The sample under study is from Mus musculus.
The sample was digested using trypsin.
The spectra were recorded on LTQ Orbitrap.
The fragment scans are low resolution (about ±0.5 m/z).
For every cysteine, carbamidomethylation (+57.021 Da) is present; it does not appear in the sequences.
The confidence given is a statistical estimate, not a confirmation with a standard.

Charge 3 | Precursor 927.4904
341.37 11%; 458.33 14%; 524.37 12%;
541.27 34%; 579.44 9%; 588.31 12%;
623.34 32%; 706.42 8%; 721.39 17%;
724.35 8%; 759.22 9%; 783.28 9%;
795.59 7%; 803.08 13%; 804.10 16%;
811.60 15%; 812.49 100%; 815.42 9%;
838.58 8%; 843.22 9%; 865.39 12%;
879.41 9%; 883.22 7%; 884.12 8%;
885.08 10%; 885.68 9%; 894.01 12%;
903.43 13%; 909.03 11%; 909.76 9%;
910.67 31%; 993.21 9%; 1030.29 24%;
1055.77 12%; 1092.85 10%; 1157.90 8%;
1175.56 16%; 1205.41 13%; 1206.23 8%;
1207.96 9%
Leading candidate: LASVPAGGAVAVSAAPGSAAPAAGSAPAAAEEK[+6.0201]
Certainty: 0.90
Formula: C113[13C]6H196N34O42; Monoisotopic mass: 2779.4448 Da; Precursor error: +1.7 ppm; Explained intensity: 20%; Cleavages seen: 7 of 32; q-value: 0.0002; Measured neutral mass: 2779.449 Da; Stretches of unproven order: L1-V4, P5-G7, G8-A9, V10-A14, A15-A20, P21-G24, S25-A26, P27-K33
Matched peaks: 588.31 y13++ | 721.39 y7+ | 724.35 b9+ | 815.42 y19++ | 879.41 y9+ | 1030.29 b26++ | 1092.85 y26++ | 1175.56 y13+ | 1205.41 y29++